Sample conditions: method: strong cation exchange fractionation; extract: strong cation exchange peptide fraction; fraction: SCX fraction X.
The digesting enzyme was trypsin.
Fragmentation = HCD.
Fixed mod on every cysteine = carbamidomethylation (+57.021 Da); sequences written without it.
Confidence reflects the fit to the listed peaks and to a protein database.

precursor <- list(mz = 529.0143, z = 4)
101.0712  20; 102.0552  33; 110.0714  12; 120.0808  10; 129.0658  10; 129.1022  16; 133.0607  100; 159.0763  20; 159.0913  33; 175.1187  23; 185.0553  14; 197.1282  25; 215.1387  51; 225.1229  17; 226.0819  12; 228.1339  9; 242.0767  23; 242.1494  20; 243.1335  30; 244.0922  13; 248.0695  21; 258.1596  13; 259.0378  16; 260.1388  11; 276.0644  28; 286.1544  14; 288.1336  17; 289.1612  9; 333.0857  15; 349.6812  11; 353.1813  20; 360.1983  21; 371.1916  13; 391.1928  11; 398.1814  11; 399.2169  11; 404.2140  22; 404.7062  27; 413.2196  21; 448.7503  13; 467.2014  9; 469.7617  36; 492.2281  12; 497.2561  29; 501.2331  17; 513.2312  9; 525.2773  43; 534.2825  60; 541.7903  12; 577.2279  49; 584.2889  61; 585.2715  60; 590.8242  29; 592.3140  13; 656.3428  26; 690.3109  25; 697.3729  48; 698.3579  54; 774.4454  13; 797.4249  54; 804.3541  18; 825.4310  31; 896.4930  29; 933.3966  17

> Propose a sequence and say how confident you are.
KM(+15.99)EGDLNEIEIQLSHANR, 0.99

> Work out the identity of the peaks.
immonium Q: 101.0712
immonium E: 102.0552
immonium H: 110.0714
y1: 175.1187
y2: 289.1612
int. EIQ-H2O: 353.1813
y3: 360.1983
int. EIQ: 371.1916
y7-H2O++: 404.2140
y7-NH3++: 404.7062
y7++: 413.2196
b8++: 467.2014
y8++: 469.7617
y4: 497.2561
b5-CH4SO: 513.2312
y9-H2O++: 525.2773
y9++: 534.2825
b5: 577.2279
y5: 584.2889
y10++: 590.8242
b6: 690.3109
y6: 697.3729
b7: 804.3541
y7: 825.4310
b8: 933.3966

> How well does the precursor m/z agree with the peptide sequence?
The calculated m/z is 529.0140, so the error is +0.5 ppm.

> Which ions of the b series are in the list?
b5, b6, b7 and b8.